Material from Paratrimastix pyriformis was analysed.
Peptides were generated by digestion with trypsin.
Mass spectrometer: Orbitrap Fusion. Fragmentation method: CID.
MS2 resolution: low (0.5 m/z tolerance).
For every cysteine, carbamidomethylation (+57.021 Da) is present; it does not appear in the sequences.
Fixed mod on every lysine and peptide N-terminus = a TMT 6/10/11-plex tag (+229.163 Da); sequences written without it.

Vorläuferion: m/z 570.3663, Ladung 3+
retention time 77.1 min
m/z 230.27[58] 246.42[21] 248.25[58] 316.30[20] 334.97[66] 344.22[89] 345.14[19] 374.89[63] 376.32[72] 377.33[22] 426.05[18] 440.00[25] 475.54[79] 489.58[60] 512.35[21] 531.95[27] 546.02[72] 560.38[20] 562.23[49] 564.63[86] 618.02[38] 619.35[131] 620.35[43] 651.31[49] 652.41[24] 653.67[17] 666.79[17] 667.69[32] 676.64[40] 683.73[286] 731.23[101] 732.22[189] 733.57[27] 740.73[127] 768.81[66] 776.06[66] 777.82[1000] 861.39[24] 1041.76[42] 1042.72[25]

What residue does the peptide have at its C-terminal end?
Lysine [K].

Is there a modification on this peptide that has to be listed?
No reportable modification.

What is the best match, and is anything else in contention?
NPARPLVIGSVK
Certainty: very high, 99%

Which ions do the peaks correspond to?
ion	m/z
y1	376.32
y2	475.54
y3	562.23
y4	619.35
y5	732.22
y8	1041.76
y11^2+	683.73
b1	344.22
b3	512.35
b6^2+	440.00
b7^2+	489.58
b8^2+	546.02
b10^2+	618.02
b11^2+	667.69
b4-NH3	651.31
a1	316.30
precursor-H2O^3+	564.63
y1 iso1	377.33
y4 iso1	620.35
b4-NH3 iso1	652.41
y8 iso1	1042.72

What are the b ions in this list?
b1, b3, b6, b7, b8, b10 and b11.

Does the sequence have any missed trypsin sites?
None present.

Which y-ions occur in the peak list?
y1, y2, y3, y4, y5, y8 and y11.